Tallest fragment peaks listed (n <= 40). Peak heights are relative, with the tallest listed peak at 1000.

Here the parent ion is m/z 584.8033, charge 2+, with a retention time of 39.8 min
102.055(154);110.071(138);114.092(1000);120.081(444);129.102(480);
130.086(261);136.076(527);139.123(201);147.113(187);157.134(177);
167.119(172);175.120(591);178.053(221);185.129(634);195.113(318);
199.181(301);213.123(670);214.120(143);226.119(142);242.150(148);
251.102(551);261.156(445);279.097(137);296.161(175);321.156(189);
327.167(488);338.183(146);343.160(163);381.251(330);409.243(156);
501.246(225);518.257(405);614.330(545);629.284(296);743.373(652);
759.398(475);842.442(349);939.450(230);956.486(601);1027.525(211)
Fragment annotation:
175.120	y1 +R
338.183	y2 +Y
501.246	y3 +Y
614.330	y4 +L
743.373	y5 +E
842.442	y6 +V
956.486	y7 +N
1027.525	y8 +A
213.123	b2 +(ac)-VA
327.167	b3 +N
321.156	y2-NH3
939.450	y7-NH3
195.113	b2-H2O
114.092	a1
185.129	a2
214.120	internal NV
343.160	internal NVE
102.055	immonium E
136.076	immonium Y
Candidate peptides:
1. (ac)-VANVELYYR: 99%
PTMs: acetylation on the N-terminus
Elemental formula: C54H81N13O16
Backbone bonds with an ion: 8 of 8
Species: Homo sapiens

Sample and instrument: Material from Homo sapiens was analysed. Experimental condition: material: ejaculated spermatozoa. Digest: trypsin. Fragmentation used: HCD.